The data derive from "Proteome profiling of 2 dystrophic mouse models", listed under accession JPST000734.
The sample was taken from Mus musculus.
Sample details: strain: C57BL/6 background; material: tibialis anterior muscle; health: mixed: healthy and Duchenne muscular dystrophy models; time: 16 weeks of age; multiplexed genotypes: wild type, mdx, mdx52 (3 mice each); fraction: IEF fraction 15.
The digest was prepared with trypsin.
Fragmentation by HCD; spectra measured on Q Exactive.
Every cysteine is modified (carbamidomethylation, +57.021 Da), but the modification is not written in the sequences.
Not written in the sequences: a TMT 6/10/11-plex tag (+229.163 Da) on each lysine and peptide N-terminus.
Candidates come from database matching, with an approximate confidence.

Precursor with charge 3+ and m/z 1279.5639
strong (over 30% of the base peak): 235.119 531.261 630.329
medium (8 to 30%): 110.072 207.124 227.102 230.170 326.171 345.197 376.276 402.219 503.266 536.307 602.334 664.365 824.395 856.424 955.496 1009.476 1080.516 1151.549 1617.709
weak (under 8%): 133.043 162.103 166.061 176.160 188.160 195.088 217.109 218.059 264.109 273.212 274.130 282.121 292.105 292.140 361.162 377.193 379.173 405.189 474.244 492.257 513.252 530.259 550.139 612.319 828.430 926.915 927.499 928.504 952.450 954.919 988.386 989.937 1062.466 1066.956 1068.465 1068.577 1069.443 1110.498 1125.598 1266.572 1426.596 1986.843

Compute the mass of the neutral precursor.
Taking the proton mass 1.00728 off the m/z and then multiplying by 3 gives 3835.670 Da.

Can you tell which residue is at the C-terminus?
Lysine, written K.

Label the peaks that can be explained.
376.276 y1+, 536.307 y2+, 664.365 y3+, 824.395 y4+, 952.450 y5+, 1009.476 y6+, 1080.516 y7+, 1151.549 y8+, 1266.572 y9+, 1426.596 y10+, 1110.498 y18++, 345.197 b1+, 402.219 b2+, 531.261 b3+, 630.329 b4+, 856.424 b6+, 955.496 b7+, 1068.577 b8+, 1125.598 b9+, 1617.709 b13+, 954.919 b16++, 513.252 b3-H2O+, 612.319 b4-H2O+, 503.266 a3+, 602.334 a4+, 828.430 a6+, 927.499 a7+, 195.088 internal HG, 207.124 internal PH-CO, 218.059 internal GC, 227.102 internal PE, 235.119 internal PH, 264.109 internal HGS-H2O, 282.121 internal HGS, 292.140 internal PHG, 326.171 internal Q(+0.98)VP, 379.173 internal PHGS, 492.257 internal PHGSI, 110.072 H immonium, 133.043 C(cam) immonium, 230.170 cleaved tag

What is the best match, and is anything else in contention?
DGQ(+0.98)VPEVLGCGCDPHGSISSQCDAAGQCQCK, 0.99

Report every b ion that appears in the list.
b1, b2, b3, b4, b6, b7, b8, b9, b13 and b16.

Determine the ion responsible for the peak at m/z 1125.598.
You are looking at b9+ at m/z 1125.598, which corresponds to the first 9 residues (DGQVPEVLG), charge 1+.

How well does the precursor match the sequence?
Theory gives m/z 1279.5651; the error is then -0.9 ppm.